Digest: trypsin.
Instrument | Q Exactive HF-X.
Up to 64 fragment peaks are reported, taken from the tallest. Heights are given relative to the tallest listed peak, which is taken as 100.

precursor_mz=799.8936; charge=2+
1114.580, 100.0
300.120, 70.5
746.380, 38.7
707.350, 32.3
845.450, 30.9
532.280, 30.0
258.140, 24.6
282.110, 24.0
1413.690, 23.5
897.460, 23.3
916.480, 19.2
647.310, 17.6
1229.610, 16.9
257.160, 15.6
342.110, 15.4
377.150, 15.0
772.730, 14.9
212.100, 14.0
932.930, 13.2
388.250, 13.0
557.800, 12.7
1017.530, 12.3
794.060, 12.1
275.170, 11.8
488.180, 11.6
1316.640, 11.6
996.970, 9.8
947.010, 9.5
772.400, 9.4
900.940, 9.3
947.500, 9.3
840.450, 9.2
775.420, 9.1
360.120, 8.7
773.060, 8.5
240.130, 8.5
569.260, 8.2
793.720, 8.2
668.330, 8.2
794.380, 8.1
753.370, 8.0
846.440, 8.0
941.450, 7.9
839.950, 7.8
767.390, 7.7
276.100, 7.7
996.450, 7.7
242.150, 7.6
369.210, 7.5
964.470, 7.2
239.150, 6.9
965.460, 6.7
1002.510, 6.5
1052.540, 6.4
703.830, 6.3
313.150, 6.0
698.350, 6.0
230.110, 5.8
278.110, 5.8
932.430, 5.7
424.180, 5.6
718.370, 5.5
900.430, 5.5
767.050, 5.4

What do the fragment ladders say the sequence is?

Precursor record: m/z 799.8936 | charge 2+ | neutral mass 1597.773 Da.

Series: y; read from: C-terminus; start: water plus a proton (19.018):
y ion 532.280: +513.262 = an unresolved gap
y ion 647.310: +115.030 = D
y ion 746.380: +99.070 = V
y ion 845.450: +99.070 = V
y ion 916.480: +71.030 = A
y ion 1017.530: +101.050 = T
y ion 1114.580: +97.050 = P
y ion 1229.610: +115.030 = D
y ion 1316.640: +87.030 = S
y ion 1413.690: +97.050 = P
The whole peptide (MH+) lies 185.09 above the last y ion, matching a gap, perhaps A + N, or G + Q

Putting the steps together: (185.09 Da)PSDPTAVVD(513.262 Da). This is not a full sequence.

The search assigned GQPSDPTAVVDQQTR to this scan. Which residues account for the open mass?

GQ weighs 185.080, for the gap of 185.09.
QQTR weighs 513.266, for the gap of 513.262.
Calculated mass 1597.770 Da; observed 1597.773 Da.

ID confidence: very strong, 99%
Annotation:
  282.110 internal PSD-H2O
  300.120 internal PSD
  313.150 internal QPS
  369.210 internal PTAV
  532.280 y(4)
  557.800 y(10)++
  647.310 y(5)
  698.350 y(13)-H2O++
  707.350 y(13)++
  746.380 y(6)
  845.450 y(7)
  916.480 y(8)
  1017.530 y(9)
  1114.580 y(10)
  1229.610 y(11)
  1316.640 y(12)
  1413.690 y(13)